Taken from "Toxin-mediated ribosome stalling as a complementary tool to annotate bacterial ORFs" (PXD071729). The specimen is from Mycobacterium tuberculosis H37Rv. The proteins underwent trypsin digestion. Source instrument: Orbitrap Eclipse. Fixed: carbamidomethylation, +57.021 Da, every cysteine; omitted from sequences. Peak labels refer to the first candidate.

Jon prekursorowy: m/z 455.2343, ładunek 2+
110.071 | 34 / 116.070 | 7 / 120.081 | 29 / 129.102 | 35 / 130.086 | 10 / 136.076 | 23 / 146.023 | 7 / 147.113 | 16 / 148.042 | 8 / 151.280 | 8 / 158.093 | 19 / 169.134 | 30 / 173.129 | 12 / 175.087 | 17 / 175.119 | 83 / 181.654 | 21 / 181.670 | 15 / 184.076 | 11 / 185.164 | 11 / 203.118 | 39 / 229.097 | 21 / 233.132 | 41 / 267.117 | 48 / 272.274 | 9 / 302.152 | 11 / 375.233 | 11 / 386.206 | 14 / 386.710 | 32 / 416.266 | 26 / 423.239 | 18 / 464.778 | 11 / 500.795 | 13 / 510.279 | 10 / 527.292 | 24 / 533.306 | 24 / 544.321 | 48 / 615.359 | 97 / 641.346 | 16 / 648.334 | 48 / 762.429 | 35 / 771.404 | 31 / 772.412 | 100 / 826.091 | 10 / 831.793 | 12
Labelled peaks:
m/z 175.119: y1+ +R
m/z 416.266: y3+ +QL
m/z 544.321: y4+ +Q
m/z 615.359: y5+ +A
m/z 762.429: y6+ +F
m/z 158.093: y1-NH3+
m/z 527.292: y4-NH3+
m/z 302.152: b3-CH4SO+
m/z 267.117: a2+
m/z 423.239: parent-CH4SO++
m/z 120.081: immonium F
Ranked matches:
  M[Oxidation]FAQQLR [99%]
PTMs: oxidation on M1 | Molecular formula: C39H64N12O11S | Explained intensity: 38% | Backbone bonds with an ion: 5 of 6 | Source protein: Low molecular weight protein-tyrosine phosphatase A (ptpA, P9WIA1) | Organism: Mycobacterium tuberculosis | Order not fixed by the main ion series: Q5-L6